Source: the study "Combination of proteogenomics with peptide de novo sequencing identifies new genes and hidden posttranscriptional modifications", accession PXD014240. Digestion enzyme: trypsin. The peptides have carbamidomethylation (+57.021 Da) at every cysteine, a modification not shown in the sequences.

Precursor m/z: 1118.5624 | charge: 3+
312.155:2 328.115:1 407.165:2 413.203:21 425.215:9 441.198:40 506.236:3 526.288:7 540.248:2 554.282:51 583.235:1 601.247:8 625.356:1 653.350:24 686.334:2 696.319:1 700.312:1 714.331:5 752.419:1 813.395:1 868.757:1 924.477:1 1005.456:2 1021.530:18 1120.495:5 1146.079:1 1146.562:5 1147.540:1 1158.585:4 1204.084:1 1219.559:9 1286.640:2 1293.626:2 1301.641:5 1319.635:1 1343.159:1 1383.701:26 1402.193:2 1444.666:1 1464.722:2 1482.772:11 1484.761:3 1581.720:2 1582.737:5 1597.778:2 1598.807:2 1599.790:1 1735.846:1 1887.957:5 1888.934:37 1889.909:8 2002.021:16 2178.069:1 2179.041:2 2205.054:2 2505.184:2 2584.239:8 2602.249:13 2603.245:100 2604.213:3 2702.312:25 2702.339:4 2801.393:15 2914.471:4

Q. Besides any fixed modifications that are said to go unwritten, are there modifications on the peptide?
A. Yes, it carries cyclisation to pyroglutamate on the N-terminus.

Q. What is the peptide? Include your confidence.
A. [Gln->pyro-Glu]-QTDIIVVPVDSSDIPGHDVPGAHPSAILDYSR
How sure: 99%

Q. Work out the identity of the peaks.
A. int PVD = 312.16, b3 = 328.12, int PGHD = 407.17, a4 = 413.20, y3 = 425.22, b4 = 441.20, int PGHDV = 506.24, a5 = 526.29, y4 = 540.25, b5 = 554.28, int PVDSSD = 601.25, a6 = 625.36, b6 = 653.35, b7 = 752.42, y8 = 924.48, y9 = 1021.53, y10 = 1158.59, y12 = 1286.64, y25++ = 1301.64, y13 = 1383.70, y14 = 1482.77, y18 = 1888.93, y19 = 2002.02, b22-H2O = 2178.07, b22-NH3 = 2179.04, y24 = 2505.18, y25-H2O = 2584.24, y25 = 2602.25

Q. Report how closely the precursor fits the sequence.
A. Calculated m/z: 1118.5598; error: +2.3 ppm.